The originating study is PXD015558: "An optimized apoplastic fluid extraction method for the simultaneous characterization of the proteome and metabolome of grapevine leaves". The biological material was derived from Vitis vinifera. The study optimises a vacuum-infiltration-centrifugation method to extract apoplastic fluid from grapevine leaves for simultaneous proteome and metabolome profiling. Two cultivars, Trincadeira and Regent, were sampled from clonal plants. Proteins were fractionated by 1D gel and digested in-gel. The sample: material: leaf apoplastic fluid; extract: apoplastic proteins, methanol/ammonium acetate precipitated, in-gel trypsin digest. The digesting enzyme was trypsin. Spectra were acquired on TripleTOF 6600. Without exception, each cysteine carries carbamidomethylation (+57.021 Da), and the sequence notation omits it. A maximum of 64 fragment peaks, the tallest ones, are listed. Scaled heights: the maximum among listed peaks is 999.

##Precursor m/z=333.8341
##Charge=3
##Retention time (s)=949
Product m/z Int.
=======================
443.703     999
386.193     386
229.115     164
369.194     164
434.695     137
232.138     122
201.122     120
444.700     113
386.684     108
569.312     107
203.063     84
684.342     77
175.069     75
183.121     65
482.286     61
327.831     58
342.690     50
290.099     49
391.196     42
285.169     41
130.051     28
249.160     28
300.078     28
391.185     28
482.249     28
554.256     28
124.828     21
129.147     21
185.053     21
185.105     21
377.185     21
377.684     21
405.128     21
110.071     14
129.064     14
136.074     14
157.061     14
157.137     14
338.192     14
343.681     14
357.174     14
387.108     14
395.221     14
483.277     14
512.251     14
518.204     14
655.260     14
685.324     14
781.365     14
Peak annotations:
* 110.071 = immonium H
* 175.069 = internal-DS-CO
* 185.053 = internal-DS-H2O
* 185.105 = y3 2+
* 201.122 = a2
* 203.063 = internal-DS
* 229.115 = b2
* 232.138 = y2
* 285.169 = y5 2+
* 290.099 = internal-SDS
* 327.831 = prec-H2O 3+
* 369.194 = y3
* 377.185 = y7-H2O 2+
* 377.684 = y7-NH3 2+
* 386.193 = y7 2+
* 405.128 = internal-DSDS
* 434.695 = y8-H2O 2+
* 443.703 = y8 2+
* 482.286 = y4
* 518.204 = b5
* 569.312 = y5
* 684.342 = y6
Candidate peptides:
#1 LDSDSLHGR (very strong, 99%)
Chemical formula: C40H66N14O16 | Calculated monoisotopic mass: 998.4781 Da | Precursor mass error: +2.3 ppm | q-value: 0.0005